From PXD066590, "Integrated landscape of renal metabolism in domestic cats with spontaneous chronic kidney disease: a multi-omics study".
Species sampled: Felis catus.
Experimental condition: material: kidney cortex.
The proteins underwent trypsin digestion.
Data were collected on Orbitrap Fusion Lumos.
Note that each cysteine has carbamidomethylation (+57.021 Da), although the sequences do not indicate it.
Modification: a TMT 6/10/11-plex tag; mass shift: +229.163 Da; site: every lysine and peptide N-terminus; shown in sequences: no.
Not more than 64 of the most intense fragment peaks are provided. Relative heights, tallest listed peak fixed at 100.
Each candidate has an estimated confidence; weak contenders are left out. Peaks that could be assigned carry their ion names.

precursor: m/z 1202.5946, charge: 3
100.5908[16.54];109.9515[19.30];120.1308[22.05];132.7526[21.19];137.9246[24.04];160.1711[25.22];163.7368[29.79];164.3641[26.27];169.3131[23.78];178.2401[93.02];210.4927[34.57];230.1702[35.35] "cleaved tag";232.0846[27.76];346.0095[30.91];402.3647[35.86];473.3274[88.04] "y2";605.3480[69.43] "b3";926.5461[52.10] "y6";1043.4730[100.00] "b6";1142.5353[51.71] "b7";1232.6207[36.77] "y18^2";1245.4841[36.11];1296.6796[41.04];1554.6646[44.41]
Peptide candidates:
1. LFDYCDVPQCASASFDCGKPQVEPK | 60%
Precursor neutral mass: 3604.762 Da